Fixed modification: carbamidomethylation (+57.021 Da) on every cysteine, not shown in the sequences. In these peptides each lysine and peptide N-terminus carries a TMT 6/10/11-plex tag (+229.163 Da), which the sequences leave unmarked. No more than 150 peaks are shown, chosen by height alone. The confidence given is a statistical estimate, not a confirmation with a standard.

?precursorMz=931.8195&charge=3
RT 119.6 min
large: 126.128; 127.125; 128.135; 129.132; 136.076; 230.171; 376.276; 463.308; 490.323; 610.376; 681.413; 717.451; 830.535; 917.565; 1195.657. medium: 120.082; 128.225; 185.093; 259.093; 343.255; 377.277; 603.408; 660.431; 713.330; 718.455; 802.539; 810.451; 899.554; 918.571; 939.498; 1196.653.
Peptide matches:
  LFIGGLSYDTTEQSLEEAFSK (99%)
Molecular formula: C121[13C]8H199N25[15N]2O41 | Precursor mass error: -5.7 ppm | Taxon: Danio rerio | Measured neutral mass: 2792.437 Da | Order not fixed by the main ion series: Y8-D9, T10-L15
Fragment annotation:
376.276	y(1)
463.308	y(2)
610.376	y(3)
681.413	y(4)
810.451	y(5)
939.498	y(6)
343.255	b(1)
490.323	b(2)
603.408	b(3)
660.431	b(4)
717.451	b(5)
830.535	b(6)
917.565	b(7)
1195.657	b(9)
899.554	b(7)-H2O
802.539	a(6)
259.093	int EE
120.082	Imm-F
136.076	Imm-Y
230.171	whole tag
126.128	reporter
127.125	reporter
128.135	reporter
129.132	reporter
377.277	y(1) M+1
718.455	b(5) M+1
918.571	b(7) M+1
1196.653	b(9) M+1

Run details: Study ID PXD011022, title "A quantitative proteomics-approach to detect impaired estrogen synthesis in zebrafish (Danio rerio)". The sample originates from Danio rerio. The proteins underwent trypsin digestion. The peptides were measured on Q Exactive.